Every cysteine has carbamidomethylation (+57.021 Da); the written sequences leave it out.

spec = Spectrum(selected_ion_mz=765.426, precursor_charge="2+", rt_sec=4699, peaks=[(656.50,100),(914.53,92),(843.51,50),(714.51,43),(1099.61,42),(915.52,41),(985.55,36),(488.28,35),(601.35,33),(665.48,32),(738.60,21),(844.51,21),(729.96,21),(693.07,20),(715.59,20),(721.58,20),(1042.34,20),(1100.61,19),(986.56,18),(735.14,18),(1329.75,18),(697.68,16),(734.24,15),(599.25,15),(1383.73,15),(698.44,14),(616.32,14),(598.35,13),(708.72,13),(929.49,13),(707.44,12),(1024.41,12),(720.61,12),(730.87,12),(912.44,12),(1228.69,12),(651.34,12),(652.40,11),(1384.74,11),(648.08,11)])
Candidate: Q(+0.98)ATKDAGKIAGLEVK - more likely than not
Measured neutral mass: 1528.837 Da
Ion assignments:
m/z 488.28: y4
m/z 598.35: y6-H2O or b6-H2O
m/z 599.25: b6-NH3
m/z 616.32: y6 or b6
m/z 656.50: y13-H2O++
m/z 665.48: y13++
m/z 914.53: y9
m/z 915.52: y9 isotope
m/z 985.55: y10
m/z 986.56: y10 isotope
m/z 1100.61: y11
m/z 1228.69: y12
m/z 1329.75: y13
m/z 1383.73: b14
m/z 1384.74: b14 isotope

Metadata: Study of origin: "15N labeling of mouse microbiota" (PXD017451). Experimental condition: organism: Mus musculus gut microbiota; material: stool; treatment: 15N-labelled diet; mixture: labelled sample plus unlabelled day 0 reference. Proteins were digested with trypsin. Fragmentation was carried out by CID, with LTQ Orbitrap Elite as the instrument. Fragments were measured at unit resolution, so match them within 0.5 m/z.